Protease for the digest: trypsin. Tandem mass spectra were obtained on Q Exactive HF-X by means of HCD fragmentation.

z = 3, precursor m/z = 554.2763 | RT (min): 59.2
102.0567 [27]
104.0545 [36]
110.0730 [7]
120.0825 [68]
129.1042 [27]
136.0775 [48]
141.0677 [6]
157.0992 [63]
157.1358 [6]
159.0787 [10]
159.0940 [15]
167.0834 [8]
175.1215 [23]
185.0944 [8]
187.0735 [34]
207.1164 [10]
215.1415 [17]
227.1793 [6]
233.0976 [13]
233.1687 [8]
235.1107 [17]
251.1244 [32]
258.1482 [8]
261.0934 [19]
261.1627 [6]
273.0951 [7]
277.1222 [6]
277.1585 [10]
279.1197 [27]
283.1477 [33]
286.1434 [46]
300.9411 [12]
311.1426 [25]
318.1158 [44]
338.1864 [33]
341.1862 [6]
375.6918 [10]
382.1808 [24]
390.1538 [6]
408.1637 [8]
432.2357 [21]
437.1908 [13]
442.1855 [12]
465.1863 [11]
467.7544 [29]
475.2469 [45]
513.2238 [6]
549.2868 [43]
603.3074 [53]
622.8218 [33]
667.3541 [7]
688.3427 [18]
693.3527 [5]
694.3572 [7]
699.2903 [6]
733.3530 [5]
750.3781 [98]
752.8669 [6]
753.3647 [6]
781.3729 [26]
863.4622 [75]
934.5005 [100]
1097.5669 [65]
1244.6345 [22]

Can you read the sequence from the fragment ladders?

The precursor has m/z 554.2763 and charge 3+, which gives a neutral mass of 1659.807 Da.

y-ion ladder, read starting at the C-terminus, from H2O plus a proton (19.018):
y1 175.1215: +156.1037 = R
y2 338.1864: +163.0649 = Y
y3 475.2469: +137.0605 = H
y4 603.3074: +128.0605 = Q
y5 750.3781: +147.0707 = F
y6 863.4622: +113.0841 = L/I
y7 934.5005: +71.0383 = A
y8 1097.5669: +163.0664 = Y
y9 1244.6345: +147.0676 = F
Between the last y ion and the whole peptide (MH+): 416.18 = a gap of unknown composition

b series, read from the N-terminus, starting from a proton (1.007):
b(n) 157.0992: +156.0919 = a gap consistent with R, or G + V
b(n) 286.1434: +129.0442 = E

Across the two ladders, b 286.1434 to the complement of y 1244.6345: 131.04 = M

That gives (156.0919 Da)EMFYALFQHYR; these steps do not settle the rest. L stands for leucine or isoleucine, which have the same mass.

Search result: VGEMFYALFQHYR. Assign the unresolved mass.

156.0919 = VG (calculated 156.090)
Calculated mass 1659.787 Da; observed 1659.807 Da.

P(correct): 99%
Peak identities: 175.1215 y1 +R, 338.1864 y2 +Y, 475.2469 y3 +H, 603.3074 y4 +Q, 750.3781 y5 +F, 375.6918 y5^2, 863.4622 y6 +L, 432.2357 y6^2, 934.5005 y7 +A, 467.7544 y7^2, 1097.5669 y8 +Y, 549.2868 y8^2, 1244.6345 y9 +F, 622.8218 y9^2, 688.3427 y10^2 +M, 752.8669 y11^2 +E, 781.3729 y12^2 +G, 157.0992 b2 +VG, 286.1434 b3 +E, 733.3530 y5-NH3, 129.1042 a2, 258.1482 a3, 159.0787 int(GE-CO), 187.0735 int(GE), 207.1164 int(YA-CO), 233.0976 int(EM-CO), 233.1687 int(LF-CO), 235.1107 int(YA), 251.1244 int(MF-CO), 261.0934 int(EM), 261.1627 int(LF), 279.1197 int(MF), 283.1477 int(FY-CO), 311.1426 int(FY), 318.1158 int(GEM), 382.1808 int(FYA), 390.1538 int(EMF-H2O), 408.1637 int(EMF), 442.1855 int(MFY), 465.1863 int(GEMF), 513.2238 int(MFYA), 102.0567 Imm-E, 104.0545 Imm-M, 110.0730 Imm-H, 120.0825 Imm-F, 136.0775 Imm-Y, 753.3647 y11^2+i